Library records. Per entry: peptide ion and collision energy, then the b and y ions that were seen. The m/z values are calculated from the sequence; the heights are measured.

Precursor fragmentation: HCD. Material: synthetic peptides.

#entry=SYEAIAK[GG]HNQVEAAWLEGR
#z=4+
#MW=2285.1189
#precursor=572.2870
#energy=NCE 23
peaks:
175.119 = 3 = y1
232.140 = 20 = y2
237.637 = 22 = y4(2+)
251.103 = 17 = b2
330.677 = 33 = y5(2+)
361.183 = 93 = y3
366.195 = 4 = y6(2+)
380.145 = 8 = b3
451.182 = 13 = b4
474.267 = 100 = y4
495.576 = 5 = b12(3+)
519.255 = 10 = b13(3+)
542.934 = 5 = b14(3+)
564.266 = 8 = b5
574.961 = 2 = y14(3+)
604.960 = 13 = b15(3+)
612.655 = 2 = y15(3+)
628.805 = 3 = b10(2+)
635.304 = 4 = b6
636.334 = 8 = y16(3+)
660.346 = 54 = y5
678.339 = 8 = b11(2+)
679.348 = 19 = y17(3+)
705.350 = 2 = y12(2+)
731.383 = 11 = y6
742.860 = 12 = b12(2+)
778.379 = 36 = b13(2+)
802.421 = 11 = y7
813.897 = 94 = b14(2+)
861.937 = 3 = y14(2+)
906.937 = 44 = b15(2+)
931.463 = 6 = y8
963.479 = 3 = b16(2+)

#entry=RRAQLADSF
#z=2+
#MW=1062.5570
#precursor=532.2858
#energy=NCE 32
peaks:
166.086 = 8 = y1
253.118 = 6 = y2
256.656 = 2 = b4(2+)
313.198 = 2 = b5(2+)
348.717 = 4 = b6(2+)
406.230 = 100 = b7(2+)
449.746 = 5 = b8(2+)

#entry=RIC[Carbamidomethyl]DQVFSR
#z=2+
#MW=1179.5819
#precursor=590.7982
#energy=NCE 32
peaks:
175.119 = 44 = y1
262.151 = 7 = y2
270.192 = 3 = b2
337.158 = 2 = b5(2+)
386.692 = 2 = b6(2+)
409.219 = 8 = y3
430.223 = 3 = b3
508.288 = 4 = y4
545.250 = 95 = b4
636.346 = 100 = y5
673.309 = 26 = b5
751.373 = 10 = y6
772.377 = 49 = b6
911.404 = 27 = y7
919.445 = 26 = b7
1006.477 = 18 = b8
1024.488 = 42 = y8

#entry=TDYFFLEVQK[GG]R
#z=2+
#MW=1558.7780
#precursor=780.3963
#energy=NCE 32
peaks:
175.119 = 9 = y1
217.082 = 23 = b2
380.145 = 50 = b3
417.257 = 8 = y2
517.293 = 2 = y7(2+)
527.214 = 13 = b4
545.315 = 24 = y3
590.827 = 2 = y8(2+)
644.384 = 41 = y4
672.359 = 1 = y9(2+)
674.282 = 7 = b5
773.426 = 74 = y5
787.366 = 3 = b6
886.510 = 87 = y6
916.409 = 2 = b7
1033.579 = 100 = y7
1180.647 = 40 = y8
1343.711 = 5 = y9

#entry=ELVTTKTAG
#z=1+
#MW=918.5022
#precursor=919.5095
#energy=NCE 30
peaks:
147.076 = 6 = y2
243.134 = 86 = b2
248.124 = 7 = y3
342.202 = 56 = b3
376.219 = 84 = y4
443.250 = 46 = b4
477.267 = 51 = y5
544.298 = 20 = b5
578.314 = 58 = y6
672.393 = 31 = b6
677.383 = 14 = y7
773.440 = 100 = b7
844.477 = 36 = b8

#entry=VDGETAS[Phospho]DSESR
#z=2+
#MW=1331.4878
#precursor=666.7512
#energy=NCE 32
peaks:
175.119 = 20 = y1
215.103 = 100 = b2
262.151 = 71 = y2
272.124 = 79 = b3
478.226 = 73 = y4
502.214 = 28 = b5
593.253 = 55 = y5
760.251 = 48 = y6
932.336 = 84 = y8
1118.400 = 45 = y10
1233.427 = 36 = y11

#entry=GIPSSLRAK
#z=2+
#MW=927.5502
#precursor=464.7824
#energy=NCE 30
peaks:
147.113 = 1 = y1
171.113 = 5 = b2
379.730 = 100 = y7(2+)
487.335 = 2 = y4
574.367 = 12 = y5
661.399 = 21 = y6
758.452 = 31 = y7

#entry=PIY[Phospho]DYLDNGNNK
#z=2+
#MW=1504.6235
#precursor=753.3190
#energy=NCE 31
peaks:
147.113 = 40 = y1
211.144 = 56 = b2
261.156 = 28 = y2
432.220 = 28 = y4
454.174 = 63 = b3
546.263 = 67 = y5
569.201 = 87 = b4
661.290 = 64 = y6
732.264 = 60 = b5
774.374 = 52 = y7
845.348 = 41 = b6
937.437 = 45 = y8
960.375 = 50 = b7
1052.464 = 30 = y9
1295.494 = 100 = y10

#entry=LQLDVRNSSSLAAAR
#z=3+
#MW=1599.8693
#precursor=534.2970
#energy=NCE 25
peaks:
242.150 = 37 = b2
317.193 = 3 = y3
355.234 = 3 = b3
388.230 = 8 = y4
463.756 = 1 = b8(2+)
470.261 = 2 = b4
501.314 = 3 = y5
507.272 = 1 = b9(2+)
516.781 = 3 = y10(2+)
550.788 = 1 = b10(2+)
566.315 = 28 = y11(2+)
588.346 = 4 = y6
623.829 = 23 = y12(2+)
675.378 = 2 = y7
680.371 = 100 = y13(2+)
744.400 = 12 = y14(2+)

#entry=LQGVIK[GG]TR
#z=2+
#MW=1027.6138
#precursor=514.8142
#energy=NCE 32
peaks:
175.119 = 3 = y1
242.150 = 18 = b2
276.167 = 6 = y2
299.171 = 9 = b3
316.198 = 1 = y4(2+)
398.240 = 2 = b4
458.272 = 2 = y7(2+)
518.305 = 14 = y3
631.389 = 29 = y4
730.457 = 8 = y5
787.478 = 100 = y6
915.537 = 5 = y7